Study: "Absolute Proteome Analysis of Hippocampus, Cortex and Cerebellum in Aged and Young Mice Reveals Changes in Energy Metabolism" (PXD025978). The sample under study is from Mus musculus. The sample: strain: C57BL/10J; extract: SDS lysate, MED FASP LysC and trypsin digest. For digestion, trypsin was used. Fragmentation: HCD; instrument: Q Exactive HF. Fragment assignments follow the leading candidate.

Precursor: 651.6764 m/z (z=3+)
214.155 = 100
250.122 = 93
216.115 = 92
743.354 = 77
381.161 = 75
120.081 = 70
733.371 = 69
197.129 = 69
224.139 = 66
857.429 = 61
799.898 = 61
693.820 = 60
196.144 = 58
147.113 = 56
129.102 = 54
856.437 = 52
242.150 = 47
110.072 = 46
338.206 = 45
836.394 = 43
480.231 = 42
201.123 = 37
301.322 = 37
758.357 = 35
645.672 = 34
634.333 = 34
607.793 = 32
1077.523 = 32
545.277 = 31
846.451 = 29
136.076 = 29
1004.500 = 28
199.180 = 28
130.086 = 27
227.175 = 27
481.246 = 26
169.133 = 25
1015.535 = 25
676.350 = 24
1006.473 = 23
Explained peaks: y1 +K at 147.113, y2 +C at 250.122, y3 +M at 381.161, y4 +V at 480.231, y6 +PV at 676.350, y7 +G at 733.371, y8 +L at 846.451, y10 +CQ at 1077.523, y11(2+) +H at 607.793, y13(2+) +GD at 693.820, y14(2+) +V at 743.354, y15(2+) +L at 799.898, y16(2+) +I at 856.437, b2 +QL at 242.150, y1-18 at 129.102, y1-17 at 130.086, b2-18 at 224.139, b3-17 at 338.206, b9-18(2+) at 481.246, b10-18(2+) at 545.277, a2 at 214.155, p-18(3+) at 645.672, int. PV-28 at 169.133, int. PV at 197.129, int. LI-28 at 199.180, int. LI at 227.175, H immonium at 110.072
Matches:
  QLILVGDHCQLGPVVMCK, 99%
Bond coverage: 13 of 17
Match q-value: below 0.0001
Source protein: Regulator of nonsense transcripts 1 (Upf1, Q9EPU0)
Protein positions: 662-679
Organism: Mus musculus
Stretches of unproven order: Q1-L2, G6-D7, C9-Q10, P13-V14